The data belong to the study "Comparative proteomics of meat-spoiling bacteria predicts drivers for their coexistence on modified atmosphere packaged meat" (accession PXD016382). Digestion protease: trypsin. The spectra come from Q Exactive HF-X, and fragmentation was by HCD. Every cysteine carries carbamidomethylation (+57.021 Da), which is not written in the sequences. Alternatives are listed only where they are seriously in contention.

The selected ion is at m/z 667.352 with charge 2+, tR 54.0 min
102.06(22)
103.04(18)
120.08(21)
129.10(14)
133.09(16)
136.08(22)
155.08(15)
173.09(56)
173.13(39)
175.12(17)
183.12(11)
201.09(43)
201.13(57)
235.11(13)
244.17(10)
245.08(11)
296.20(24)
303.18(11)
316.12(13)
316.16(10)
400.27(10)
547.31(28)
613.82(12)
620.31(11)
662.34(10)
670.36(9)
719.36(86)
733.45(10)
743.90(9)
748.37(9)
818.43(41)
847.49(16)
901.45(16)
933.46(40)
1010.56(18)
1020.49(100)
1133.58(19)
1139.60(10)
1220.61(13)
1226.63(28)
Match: LSISDVGDMIQR
Confidence in the match: 99%
Molecular formula: C55H96N16O20S; Intensity explained: 54%; Bonds covered: 10 of 11; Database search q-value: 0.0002; Neutral mass: 1332.689 Da; Residues the ladder does not order: M9-I10
What each peak is:
102.06(22) (unknown)
103.04(18) (unknown)
120.08(21) (unknown)
129.10(14) (unknown)
133.09(16) (unknown)
136.08(22) (unknown)
155.08(15) (unknown)
173.09(56) (unknown)
173.13(39) (a2)
175.12(17) (y1)
183.12(11) (b2-18)
201.09(43) (unknown)
201.13(57) (b2)
235.11(13) (unknown)
244.17(10) (unknown)
245.08(11) (unknown)
296.20(24) (b3-18)
303.18(11) (y2)
316.12(13) (unknown)
316.16(10) (int. ISD)
400.27(10) (unknown)
547.31(28) (y4)
613.82(12) (unknown)
620.31(11) (unknown)
662.34(10) (y5)
670.36(9) (unknown)
719.36(86) (y6)
733.45(10) (unknown)
743.90(9) (unknown)
748.37(9) (unknown)
818.43(41) (y7)
847.49(16) (unknown)
901.45(16) (unknown)
933.46(40) (y8)
1010.56(18) (unknown)
1020.49(100) (y9)
1133.58(19) (y10)
1139.60(10) (unknown)
1220.61(13) (y11)
1226.63(28) (unknown)